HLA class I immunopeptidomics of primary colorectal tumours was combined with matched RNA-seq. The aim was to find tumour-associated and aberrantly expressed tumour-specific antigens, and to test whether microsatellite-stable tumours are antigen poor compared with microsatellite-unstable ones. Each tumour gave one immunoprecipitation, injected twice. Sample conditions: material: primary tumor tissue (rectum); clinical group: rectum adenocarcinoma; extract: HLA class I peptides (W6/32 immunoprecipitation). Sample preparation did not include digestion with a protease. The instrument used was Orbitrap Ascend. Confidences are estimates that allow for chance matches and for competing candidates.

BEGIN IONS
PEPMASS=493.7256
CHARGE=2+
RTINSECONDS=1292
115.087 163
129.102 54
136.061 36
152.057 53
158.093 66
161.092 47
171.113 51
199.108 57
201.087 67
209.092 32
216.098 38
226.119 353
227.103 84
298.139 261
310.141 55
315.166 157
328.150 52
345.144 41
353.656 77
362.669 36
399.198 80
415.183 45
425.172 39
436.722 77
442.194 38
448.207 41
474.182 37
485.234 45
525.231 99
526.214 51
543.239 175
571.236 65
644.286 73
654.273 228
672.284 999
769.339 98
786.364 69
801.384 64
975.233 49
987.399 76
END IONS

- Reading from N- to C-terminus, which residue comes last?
  Alanine, written A.

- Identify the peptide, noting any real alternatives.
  {"TPESQEPQA": "99%"}

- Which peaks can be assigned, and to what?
  m/z 315.166: y3
m/z 199.108: b2
m/z 328.150: b3
m/z 415.183: b4
m/z 543.239: b5
m/z 672.284: b6
m/z 769.339: b7
m/z 201.087: y2-NH3
m/z 298.139: y3-NH3
m/z 310.141: b3-H2O
m/z 525.231: b5-H2O
m/z 526.214: b5-NH3
m/z 654.273: b6-H2O
m/z 171.113: a2
m/z 644.286: a6
m/z 209.092: int PE-H2O
m/z 216.098: int SQ
m/z 226.119: int PQ
m/z 227.103: int PE
m/z 442.194: int PESQ
m/z 474.182: int ESQE
m/z 571.236: int PESQE

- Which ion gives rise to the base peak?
  m/z 672.284 is identified as b6, representing the first 6 residues (TPESQE), charge 1+.